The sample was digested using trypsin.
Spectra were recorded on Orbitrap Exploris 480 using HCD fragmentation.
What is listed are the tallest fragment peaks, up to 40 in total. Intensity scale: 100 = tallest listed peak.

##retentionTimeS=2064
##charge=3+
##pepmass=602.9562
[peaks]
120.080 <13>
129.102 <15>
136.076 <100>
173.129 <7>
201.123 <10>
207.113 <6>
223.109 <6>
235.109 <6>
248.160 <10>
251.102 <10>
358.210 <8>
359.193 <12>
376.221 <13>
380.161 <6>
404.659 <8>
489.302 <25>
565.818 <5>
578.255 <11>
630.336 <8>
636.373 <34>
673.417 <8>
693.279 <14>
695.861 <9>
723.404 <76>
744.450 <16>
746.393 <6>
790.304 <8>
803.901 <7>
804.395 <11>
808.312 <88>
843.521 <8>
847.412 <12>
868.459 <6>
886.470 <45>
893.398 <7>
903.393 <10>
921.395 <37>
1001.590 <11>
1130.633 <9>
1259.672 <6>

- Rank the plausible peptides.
  DGGKGYDDIYSFIQTK - 0.99

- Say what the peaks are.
  248.160 = y2 | 376.221 = y3 | 489.302 = y4 | 636.373 = y5 | 723.404 = y6 | 886.470 = y7 | 578.255 = b6 | 693.279 = b7 | 808.312 = b8 | 404.659 = b8^2 | 921.395 = b9 | 129.102 = y1-H2O | 358.210 = y3-H2O | 359.193 = y3-NH3 | 868.459 = y7-H2O | 790.304 = b8-H2O | 903.393 = b9-H2O | 893.398 = a9 | 207.113 = int SF-CO | 223.109 = int YS-CO | 235.109 = int SF | 251.102 = int YS | 120.080 = Imm-F | 136.076 = Imm-Y